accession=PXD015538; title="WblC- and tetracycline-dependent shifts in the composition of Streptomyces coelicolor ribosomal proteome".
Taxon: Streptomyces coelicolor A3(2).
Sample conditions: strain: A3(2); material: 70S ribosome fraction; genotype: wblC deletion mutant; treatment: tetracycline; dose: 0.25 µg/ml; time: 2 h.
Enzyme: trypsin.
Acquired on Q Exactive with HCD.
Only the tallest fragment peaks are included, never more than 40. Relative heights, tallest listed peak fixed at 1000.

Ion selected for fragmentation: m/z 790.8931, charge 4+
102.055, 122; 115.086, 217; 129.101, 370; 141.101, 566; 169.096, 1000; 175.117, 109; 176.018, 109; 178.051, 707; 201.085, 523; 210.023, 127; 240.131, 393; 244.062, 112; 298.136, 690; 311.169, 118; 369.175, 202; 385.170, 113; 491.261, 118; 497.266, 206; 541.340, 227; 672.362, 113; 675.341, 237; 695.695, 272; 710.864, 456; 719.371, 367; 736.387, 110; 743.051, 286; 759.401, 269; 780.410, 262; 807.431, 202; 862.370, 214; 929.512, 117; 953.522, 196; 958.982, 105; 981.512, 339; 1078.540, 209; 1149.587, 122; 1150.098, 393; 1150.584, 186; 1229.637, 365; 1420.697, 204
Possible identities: {"GRKPQQQSAPAAEAPKAEAPAAAAPAESTGTEA at M+1": 0.90}
Molecular formula: C132H215N41O49 | Calculated mass: 3158.5592 Da | Intensity explained: 53% | Cleavages seen: 9 of 32 | Protein's organism: Streptomyces coelicolor
Fragment ions: y9 at 862.370 | b9 at 981.512 | b9++ at 491.261 | b13++ at 675.341 | b14++ at 710.864 | b19++ at 958.982 | b21+++ at 695.695 | b22++ at 1078.540 | b22+++ at 719.371 | b23+++ at 743.051 | b24++ at 1149.587 | b30++ at 1420.697 | y2-H2O at 201.085 | a9 at 953.522 | int. APA at 240.131 | int. EAP at 298.136 | int. APAA at 311.169 | int. PAAE at 369.175 | int. PAES at 385.170 | int. PKAEA at 497.266 | E immonium at 102.055 | b24++ isotope at 1150.098